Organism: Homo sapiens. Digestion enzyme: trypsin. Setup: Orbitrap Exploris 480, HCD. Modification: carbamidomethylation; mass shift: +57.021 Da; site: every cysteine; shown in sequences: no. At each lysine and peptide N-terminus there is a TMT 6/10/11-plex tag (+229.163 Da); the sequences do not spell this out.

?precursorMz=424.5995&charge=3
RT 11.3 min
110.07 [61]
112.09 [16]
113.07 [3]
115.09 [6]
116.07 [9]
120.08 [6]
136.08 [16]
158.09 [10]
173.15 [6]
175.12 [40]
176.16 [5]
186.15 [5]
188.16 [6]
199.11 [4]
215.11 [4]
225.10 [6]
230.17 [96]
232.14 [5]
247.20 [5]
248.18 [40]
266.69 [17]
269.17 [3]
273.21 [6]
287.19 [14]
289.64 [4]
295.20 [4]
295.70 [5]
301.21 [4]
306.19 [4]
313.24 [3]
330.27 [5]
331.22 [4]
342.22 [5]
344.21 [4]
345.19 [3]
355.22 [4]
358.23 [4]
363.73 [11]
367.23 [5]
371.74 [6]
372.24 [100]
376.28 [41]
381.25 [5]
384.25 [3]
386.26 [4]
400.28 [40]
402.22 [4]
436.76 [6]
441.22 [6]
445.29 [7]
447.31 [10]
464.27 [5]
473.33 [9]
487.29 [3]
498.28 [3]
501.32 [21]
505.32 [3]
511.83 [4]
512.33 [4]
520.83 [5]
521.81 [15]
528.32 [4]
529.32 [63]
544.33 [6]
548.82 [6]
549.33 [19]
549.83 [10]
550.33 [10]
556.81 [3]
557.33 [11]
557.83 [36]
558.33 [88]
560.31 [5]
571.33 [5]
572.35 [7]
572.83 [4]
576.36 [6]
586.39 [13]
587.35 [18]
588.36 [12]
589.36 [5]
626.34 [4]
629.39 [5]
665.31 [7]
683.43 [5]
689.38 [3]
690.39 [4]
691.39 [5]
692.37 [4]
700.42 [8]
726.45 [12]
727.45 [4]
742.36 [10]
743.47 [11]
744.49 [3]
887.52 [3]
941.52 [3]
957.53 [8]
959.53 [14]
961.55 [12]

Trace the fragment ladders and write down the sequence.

Precursor m/z = 424.5995, charge = 3+, neutral mass = 1270.777 Da.

In the y series, reading runs from the C-terminus and begins at water plus a proton (19.018):
y1 175.12: +156.10 = R
y2 232.14: +57.02 = G
y? 743.47: +511.33 = an unresolved gap
MH+ - last y ion: 528.31 = a mass that would fit L/I + W, after taking off the terminal +229.16

b-ion ladder, read starting at the N-terminus, from a single proton (1.007):
b1 287.19: +286.18 = G with the terminal +229.16
b2 400.28: +113.09 = L/I
b3 529.32: +129.04 = E

That gives GLE{511.33}GR; these steps do not settle the rest. Any L could be I.

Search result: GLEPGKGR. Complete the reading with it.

511.33 Da is PGK[TMT6plex], whose residues add up to 511.332.
Whole peptide: calculated 1270.776 Da, measured 1270.777.

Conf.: 0.95
What each peak is: y1 175.12; y2 232.14; y3^2 295.20; y5 743.47; y5^2 372.24; y6^2 436.76; b1 287.19; b2 400.28; b3 529.32; b6^2 520.83; b7^2 549.33; y1-NH3 158.09; y2-NH3 215.11; y4-NH3 629.39; y5-NH3^2 363.73; b6-H2O^2 511.83; a3 501.32; Imm-R-NH3 112.09; whole tag 230.17; b6-H2O^2 13C 512.33